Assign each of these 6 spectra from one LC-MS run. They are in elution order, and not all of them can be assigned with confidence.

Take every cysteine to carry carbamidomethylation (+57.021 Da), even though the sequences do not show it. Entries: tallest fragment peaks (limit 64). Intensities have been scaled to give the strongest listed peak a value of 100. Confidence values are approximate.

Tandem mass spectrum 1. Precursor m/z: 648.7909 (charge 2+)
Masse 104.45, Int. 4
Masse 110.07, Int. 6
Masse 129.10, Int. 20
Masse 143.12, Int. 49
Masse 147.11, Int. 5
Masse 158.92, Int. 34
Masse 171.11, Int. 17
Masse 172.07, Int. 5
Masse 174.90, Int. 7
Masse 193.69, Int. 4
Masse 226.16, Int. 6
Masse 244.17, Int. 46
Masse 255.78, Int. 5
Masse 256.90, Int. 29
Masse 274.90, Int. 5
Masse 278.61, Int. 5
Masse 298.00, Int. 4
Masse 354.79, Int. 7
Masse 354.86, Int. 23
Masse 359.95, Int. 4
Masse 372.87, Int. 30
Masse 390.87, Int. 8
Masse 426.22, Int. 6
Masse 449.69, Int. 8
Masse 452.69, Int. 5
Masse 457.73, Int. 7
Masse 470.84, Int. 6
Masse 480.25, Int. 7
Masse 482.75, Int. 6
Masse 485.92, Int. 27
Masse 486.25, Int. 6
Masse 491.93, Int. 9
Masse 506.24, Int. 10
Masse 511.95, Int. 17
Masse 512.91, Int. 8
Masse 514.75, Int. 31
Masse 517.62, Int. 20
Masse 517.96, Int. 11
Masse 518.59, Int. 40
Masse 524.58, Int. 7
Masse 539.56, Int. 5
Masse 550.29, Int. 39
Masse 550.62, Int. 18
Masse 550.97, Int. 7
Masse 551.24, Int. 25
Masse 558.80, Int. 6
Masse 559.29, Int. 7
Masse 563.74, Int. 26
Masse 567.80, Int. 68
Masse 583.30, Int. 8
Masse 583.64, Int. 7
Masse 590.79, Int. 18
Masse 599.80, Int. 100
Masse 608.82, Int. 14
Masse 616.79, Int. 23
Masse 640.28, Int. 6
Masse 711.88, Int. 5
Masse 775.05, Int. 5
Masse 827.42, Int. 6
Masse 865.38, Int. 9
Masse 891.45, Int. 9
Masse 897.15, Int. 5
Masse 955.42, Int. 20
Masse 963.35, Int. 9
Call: GINGGPSRM[+15.9949]S[+79.9663]PK
How sure: 90%
Also possible: GINGGPS[+79.9663]RM[+15.9949]SPK, probability 5%
Localization is not certain.
Modifications: oxidation on M9 and phosphorylation on S10; Chemical formula: C49H86N17O20PS; Mass error: -1.6 ppm
Marked peaks under the best match:
* 129.10 = y1-H2O
* 143.12 = a2
* 147.11 = y1
* 171.11 = b2
* 226.16 = y2-H2O
* 244.17 = y2
* 449.69 = y7^2+
* 457.73 = y9-H3PO4^2+
* 514.75 = y10-H3PO4^2+
* 563.74 = y10^2+
* 599.80 = prec-H3PO4^2+
* 616.79 = prec-CH4SO^2+
* 640.28 = prec-NH3^2+

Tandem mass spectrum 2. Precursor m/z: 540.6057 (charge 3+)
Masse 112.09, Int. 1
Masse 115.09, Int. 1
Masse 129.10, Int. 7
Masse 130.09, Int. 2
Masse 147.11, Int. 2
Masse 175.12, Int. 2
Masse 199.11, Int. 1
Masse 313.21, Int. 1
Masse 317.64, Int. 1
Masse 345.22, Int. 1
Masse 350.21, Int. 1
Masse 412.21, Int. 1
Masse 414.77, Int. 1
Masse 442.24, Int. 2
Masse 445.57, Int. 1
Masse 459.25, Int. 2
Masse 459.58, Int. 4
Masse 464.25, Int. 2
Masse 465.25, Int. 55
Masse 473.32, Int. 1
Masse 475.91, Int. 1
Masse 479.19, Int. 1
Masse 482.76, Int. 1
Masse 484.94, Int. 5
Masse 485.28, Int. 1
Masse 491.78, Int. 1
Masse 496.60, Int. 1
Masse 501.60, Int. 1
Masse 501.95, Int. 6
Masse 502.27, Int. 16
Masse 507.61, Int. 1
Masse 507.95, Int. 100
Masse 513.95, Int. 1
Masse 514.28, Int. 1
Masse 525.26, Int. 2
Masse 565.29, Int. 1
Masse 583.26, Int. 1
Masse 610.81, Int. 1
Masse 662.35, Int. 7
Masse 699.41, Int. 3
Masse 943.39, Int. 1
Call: S[+79.9663]RERPSQPEGLRK
How sure: 55%
Also possible: SRERPS[+79.9663]QPEGLRK, probability 35%
Localization is not certain.
Marked peaks under the best match:
* 112.09 = R-NH3 immonium
* 129.10 = y1-H2O
* 130.09 = y1-NH3
* 147.11 = y1
* 350.21 = y6^2+
* 412.21 = b7-H3PO4^2+
* 473.32 = y4
* 484.94 = y12^3+
* 507.95 = prec-H3PO4^3+
* 525.26 = b9-H3PO4^2+
* 699.41 = y6

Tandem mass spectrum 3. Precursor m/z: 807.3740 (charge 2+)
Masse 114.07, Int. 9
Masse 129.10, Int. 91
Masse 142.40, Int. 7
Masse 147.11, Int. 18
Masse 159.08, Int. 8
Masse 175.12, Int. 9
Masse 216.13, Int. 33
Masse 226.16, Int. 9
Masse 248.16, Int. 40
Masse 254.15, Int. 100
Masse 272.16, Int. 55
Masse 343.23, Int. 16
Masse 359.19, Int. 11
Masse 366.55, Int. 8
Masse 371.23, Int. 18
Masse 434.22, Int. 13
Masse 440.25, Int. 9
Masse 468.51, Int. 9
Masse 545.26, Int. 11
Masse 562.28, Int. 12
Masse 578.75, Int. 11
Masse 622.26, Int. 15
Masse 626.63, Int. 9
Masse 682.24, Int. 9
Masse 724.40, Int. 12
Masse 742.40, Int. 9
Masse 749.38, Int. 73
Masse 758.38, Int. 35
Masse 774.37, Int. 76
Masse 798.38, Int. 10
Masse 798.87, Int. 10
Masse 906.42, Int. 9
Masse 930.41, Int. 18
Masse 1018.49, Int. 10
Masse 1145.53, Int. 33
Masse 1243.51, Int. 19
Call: ASLVSKSS[+79.9663]PDQGETK
How sure: 70%
Also possible: ASLVSKS[+79.9663]SPDQGETK, probability 25%
Localization is not certain.
Marked peaks under the best match:
* 129.10 = y1-H2O
* 147.11 = y1
* 159.08 = b2
* 216.13 = internal-SK
* 248.16 = y2
* 254.15 = b3-H2O
* 272.16 = b3
* 343.23 = a4
* 359.19 = y3-H2O
* 371.23 = b4
* 434.22 = y4
* 440.25 = b5-H2O
* 545.26 = y5-NH3
* 562.28 = y5
* 578.75 = y10^2+
* 622.26 = y11^2+
* 758.38 = prec-H3PO4^2+
* 774.37 = y7
* 930.41 = y9-H3PO4
* 1243.51 = y11

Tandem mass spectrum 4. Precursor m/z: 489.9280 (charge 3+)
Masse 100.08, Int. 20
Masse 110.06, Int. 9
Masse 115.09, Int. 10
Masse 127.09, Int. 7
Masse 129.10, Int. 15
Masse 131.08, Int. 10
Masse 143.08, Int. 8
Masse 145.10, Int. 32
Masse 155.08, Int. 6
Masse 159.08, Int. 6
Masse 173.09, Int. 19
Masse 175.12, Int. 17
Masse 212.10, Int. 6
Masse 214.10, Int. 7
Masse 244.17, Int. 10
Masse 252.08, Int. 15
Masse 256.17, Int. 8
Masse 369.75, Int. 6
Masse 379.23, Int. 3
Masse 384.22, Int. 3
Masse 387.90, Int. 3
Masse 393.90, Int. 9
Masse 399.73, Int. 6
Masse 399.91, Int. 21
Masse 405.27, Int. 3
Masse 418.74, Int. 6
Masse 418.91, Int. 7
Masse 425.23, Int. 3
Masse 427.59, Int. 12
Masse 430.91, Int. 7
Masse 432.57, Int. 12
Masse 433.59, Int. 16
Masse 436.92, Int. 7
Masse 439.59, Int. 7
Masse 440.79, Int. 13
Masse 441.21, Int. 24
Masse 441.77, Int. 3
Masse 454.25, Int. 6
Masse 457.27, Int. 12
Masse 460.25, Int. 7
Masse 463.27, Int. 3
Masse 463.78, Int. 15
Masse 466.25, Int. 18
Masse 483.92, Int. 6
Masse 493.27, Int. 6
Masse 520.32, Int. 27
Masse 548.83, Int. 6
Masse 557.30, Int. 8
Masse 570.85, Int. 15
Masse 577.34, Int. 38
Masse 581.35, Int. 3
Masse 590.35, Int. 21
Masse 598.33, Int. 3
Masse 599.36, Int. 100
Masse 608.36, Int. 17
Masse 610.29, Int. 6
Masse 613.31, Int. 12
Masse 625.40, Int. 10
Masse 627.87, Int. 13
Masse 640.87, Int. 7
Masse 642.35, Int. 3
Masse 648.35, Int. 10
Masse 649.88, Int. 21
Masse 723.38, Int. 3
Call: ATGTLKRPT[+79.9663]SLSR
How sure: 80%
Also possible: ATGTLKRPTS[+79.9663]LSR, probability 10%; ATGTLKRPTSLS[+79.9663]R, probability 10%
Localization is not certain.
Marked peaks under the best match:
* 145.10 = a2
* 155.08 = b2-H2O
* 173.09 = b2
* 175.12 = y1
* 212.10 = b3-H2O
* 399.73 = y7-H3PO4^2+
* 432.57 = y11^3+
* 457.27 = prec-H3PO4^3+
* 463.78 = y8-H3PO4^2+
* 466.25 = y12^3+
* 483.92 = prec-H2O^3+
* 520.32 = y9-H3PO4^2+
* 570.85 = y10-H3PO4^2+
* 599.36 = y11-H3PO4^2+
* 642.35 = y6-H3PO4
* 648.35 = y11^2+
* 649.88 = y12-H3PO4^2+

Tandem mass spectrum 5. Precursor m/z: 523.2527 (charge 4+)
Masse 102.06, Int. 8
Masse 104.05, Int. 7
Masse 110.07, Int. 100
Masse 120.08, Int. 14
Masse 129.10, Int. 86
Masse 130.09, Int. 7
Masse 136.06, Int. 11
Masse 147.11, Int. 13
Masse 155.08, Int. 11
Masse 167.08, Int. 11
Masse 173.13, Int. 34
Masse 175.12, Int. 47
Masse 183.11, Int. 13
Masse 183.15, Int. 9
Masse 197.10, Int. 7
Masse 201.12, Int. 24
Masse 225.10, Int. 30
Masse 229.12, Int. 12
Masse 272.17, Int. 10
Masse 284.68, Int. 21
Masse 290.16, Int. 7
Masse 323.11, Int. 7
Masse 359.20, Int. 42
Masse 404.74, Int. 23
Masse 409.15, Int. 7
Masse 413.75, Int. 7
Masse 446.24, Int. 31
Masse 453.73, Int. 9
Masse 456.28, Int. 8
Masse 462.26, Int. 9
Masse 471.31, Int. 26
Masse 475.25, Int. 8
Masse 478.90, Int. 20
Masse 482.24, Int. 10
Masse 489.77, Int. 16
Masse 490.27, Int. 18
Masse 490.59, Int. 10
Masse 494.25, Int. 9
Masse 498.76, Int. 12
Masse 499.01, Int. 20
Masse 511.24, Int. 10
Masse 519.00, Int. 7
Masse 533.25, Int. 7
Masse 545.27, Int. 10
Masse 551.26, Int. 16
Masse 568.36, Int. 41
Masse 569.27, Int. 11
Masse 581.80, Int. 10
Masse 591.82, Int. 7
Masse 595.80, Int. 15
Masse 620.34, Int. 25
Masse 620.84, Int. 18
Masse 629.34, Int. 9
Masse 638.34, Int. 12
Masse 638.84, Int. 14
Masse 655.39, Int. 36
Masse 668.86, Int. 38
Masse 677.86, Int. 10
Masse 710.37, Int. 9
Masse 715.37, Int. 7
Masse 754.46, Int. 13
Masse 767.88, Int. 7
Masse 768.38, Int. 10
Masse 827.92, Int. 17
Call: HSLSGSSPGMKDIPRT[+79.9663]PSR
How sure: 95%
Modifications: phosphorylation on T16; Chemical formula: C83H141N28O31PS; Mass error: +2.0 ppm
Marked peaks:
* 104.05 = M immonium
* 110.07 = H immonium
* 175.12 = y1
* 197.10 = a2
* 225.10 = b2
* 359.20 = y3
* 404.74 = y7-H3PO4^2+
* 453.73 = y7^2+
* 462.26 = y8-H3PO4^2+
* 478.90 = y12^3+
* 482.24 = b5
* 498.76 = prec-H3PO4^4+
* 499.01 = prec-H3PO4^4+ isotope
* 511.24 = y8^2+
* 519.00 = prec-NH3^4+
* 551.26 = b6-H2O
* 569.27 = b6
* 591.82 = y10-H3PO4^2+
* 668.86 = y12-H3PO4^2+
* 827.92 = y16-H3PO4^2+

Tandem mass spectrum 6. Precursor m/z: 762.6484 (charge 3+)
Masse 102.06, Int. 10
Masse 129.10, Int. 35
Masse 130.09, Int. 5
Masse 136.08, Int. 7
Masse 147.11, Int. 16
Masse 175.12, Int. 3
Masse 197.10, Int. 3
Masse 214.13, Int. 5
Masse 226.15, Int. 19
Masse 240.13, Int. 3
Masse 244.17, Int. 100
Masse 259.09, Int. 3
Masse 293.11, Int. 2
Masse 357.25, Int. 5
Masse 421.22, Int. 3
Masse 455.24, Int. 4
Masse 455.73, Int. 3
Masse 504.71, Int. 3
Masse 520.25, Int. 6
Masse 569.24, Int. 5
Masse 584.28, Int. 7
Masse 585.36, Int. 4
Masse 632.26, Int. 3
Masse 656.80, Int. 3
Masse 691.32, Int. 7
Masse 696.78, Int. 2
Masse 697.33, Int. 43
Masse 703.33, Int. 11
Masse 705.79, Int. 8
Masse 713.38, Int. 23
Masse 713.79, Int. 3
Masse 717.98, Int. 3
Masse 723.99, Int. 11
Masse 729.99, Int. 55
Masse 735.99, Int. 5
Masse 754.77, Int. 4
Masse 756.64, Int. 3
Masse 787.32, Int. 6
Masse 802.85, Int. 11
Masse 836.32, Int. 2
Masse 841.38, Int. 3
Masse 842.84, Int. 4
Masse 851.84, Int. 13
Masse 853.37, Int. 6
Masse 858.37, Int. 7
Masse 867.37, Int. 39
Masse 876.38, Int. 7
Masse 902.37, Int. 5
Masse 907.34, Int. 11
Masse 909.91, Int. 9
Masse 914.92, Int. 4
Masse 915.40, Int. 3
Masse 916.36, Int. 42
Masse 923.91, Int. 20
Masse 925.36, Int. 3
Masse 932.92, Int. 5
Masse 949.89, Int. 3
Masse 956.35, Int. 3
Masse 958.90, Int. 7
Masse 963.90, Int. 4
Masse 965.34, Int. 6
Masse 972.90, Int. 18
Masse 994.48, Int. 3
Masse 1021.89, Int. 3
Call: GRTAS[+79.9663]ETRS[+79.9663]EGSEYEEIPK
How sure: 45%
Also possible: GRT[+79.9663]ASETRS[+79.9663]EGSEYEEIPK, probability 45%; GRTASET[+79.9663]RS[+79.9663]EGSEYEEIPK, probability 10%
Localization is not certain.
Marked peaks under the best match:
* 102.06 = E immonium
* 129.10 = y1-H2O
* 130.09 = y1-NH3
* 136.08 = Y immonium
* 147.11 = y1
* 197.10 = b2-NH3
* 214.13 = b2
* 226.15 = y2-H2O
* 244.17 = y2
* 259.09 = internal-EE
* 293.11 = internal-EY
* 357.25 = y3
* 421.22 = b8-H3PO4^2+
* 455.24 = b5-H3PO4
* 504.71 = b9-H3PO4^2+
* 569.24 = b10-H3PO4^2+
* 584.28 = b6-H3PO4
* 703.33 = y12-H3PO4^2+
* 705.79 = b13-H3PO4^2+
* 729.99 = prec-H3PO4^3+
* 754.77 = b13^2+
* 756.64 = prec-H2O^3+
* 787.32 = b14-H3PO4^2+
* 802.85 = y13^2+
* 836.32 = b14^2+
* 851.84 = b15-H3PO4^2+
* 858.37 = y14-H2O^2+
* 867.37 = y14^2+
* 916.36 = b16-H3PO4^2+
* 956.35 = b16-H2O^2+
* 965.34 = b16^2+
* 972.90 = b17-H3PO4^2+
* 994.48 = y8
* 1021.89 = b17^2+

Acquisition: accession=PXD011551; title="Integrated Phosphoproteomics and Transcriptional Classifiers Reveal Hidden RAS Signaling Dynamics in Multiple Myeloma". Taxonomy: Homo sapiens. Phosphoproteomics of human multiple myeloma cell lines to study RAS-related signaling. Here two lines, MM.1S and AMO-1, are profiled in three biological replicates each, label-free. Experimental condition: health: multiple myeloma; strain: MM.1S; extract: phosphopeptide enrichment (Fe3+-IMAC). Peptides were generated by digestion with trypsin. Fragmentation by HCD; spectra measured on Q Exactive Plus.